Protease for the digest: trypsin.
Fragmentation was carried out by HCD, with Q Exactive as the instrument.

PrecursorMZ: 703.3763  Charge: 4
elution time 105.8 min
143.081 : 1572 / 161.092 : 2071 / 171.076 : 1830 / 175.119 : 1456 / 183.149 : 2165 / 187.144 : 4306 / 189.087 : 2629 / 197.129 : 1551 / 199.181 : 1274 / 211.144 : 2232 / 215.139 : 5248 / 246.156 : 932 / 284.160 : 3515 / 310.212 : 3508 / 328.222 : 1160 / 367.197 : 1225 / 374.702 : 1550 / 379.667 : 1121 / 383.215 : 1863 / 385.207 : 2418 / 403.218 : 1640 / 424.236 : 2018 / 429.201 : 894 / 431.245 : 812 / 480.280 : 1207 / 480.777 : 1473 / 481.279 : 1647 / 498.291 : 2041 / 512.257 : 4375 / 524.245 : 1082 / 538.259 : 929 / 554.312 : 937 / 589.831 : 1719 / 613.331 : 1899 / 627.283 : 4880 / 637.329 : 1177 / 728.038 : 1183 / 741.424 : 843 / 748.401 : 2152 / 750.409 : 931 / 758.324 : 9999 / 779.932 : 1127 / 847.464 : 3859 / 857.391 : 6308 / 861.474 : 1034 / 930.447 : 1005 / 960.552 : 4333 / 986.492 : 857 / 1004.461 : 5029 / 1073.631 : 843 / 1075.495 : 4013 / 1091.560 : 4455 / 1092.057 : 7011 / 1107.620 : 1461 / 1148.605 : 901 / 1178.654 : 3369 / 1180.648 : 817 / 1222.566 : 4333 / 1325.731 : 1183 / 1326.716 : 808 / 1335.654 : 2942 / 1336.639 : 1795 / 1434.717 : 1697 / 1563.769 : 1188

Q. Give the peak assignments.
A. y1 +R (175.119), y2 +A (246.156), y3 +H (383.215), y4 +E (512.257), y5 +D (627.283), y6 +M (758.324), y6²⁺ (379.667), y7 +V (857.391), y7²⁺ (429.201), y8 +F (1004.461), y9 +A (1075.495), y10 +F (1222.566), y11 +I (1335.654), y12 +V (1434.717), y13 +E (1563.769), y17²⁺ (986.492), y19²⁺ +PL (1091.560), y19³⁺ (728.038), b2 +ST (189.087), b4 +LT (403.218), b2-H2O (171.076), b3-H2O (284.160), b4-H2O (385.207), b5-H2O (498.291), a2 (161.092), IP-CO internal (183.149), TL-CO internal (187.144), TL-H2O internal (197.129), IP internal (211.144), TL internal (215.139), LTL-H2O internal (310.212), LTL internal (328.222), y19²⁺+i (1092.057)

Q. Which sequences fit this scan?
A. STLTLIPLLGTHEVIFAFVMDEHAR
Chance of being right: 0.99
Other possibilities: -

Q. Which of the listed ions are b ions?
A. b2 and b4.